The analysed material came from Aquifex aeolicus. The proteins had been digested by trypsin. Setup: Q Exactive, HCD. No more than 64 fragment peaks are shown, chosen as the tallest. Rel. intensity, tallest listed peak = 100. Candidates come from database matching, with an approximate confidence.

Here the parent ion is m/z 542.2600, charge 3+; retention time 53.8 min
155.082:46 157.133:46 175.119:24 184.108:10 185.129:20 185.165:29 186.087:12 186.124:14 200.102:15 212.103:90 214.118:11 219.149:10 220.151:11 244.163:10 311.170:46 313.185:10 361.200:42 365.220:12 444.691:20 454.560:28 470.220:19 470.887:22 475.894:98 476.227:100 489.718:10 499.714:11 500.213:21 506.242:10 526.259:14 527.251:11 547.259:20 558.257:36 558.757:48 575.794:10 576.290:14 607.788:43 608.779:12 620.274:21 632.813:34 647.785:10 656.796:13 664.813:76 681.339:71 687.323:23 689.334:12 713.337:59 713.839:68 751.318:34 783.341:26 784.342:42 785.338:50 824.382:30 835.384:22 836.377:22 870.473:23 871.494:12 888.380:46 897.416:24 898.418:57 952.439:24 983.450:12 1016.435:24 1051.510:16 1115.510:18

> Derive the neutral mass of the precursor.
1623.758 Da, i.e. (m/z − 1.00728) × 3.

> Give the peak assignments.
175.119: y1
200.102: b3
311.170: PNV internal
313.185: NVV internal
361.200: y2
444.691: y7 2+
475.894: y12 3+
476.227: y12 3+ M+1
499.714: y8-H2O 2+
500.213: y8-NH3 2+
526.259: y9-CH4SO 2+
547.259: y4
558.257: y9 2+
558.757: y9 2+ M+1
575.794: y10-CH4SO 2+
607.788: y10 2+
632.813: y11-CH4SO 2+
664.813: y11 2+
681.339: y12-CH4SO 2+
687.323: y6-CH4SO
713.337: y12 2+
713.839: y12 2+ M+1
751.318: y6
824.382: y7-CH4SO
888.380: y7
952.439: y8-CH4SO
1016.435: y8
1051.510: y9-CH4SO
1115.510: y9

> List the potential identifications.
GAAPNVVQHGM(ox)GEWR
Probability: 99%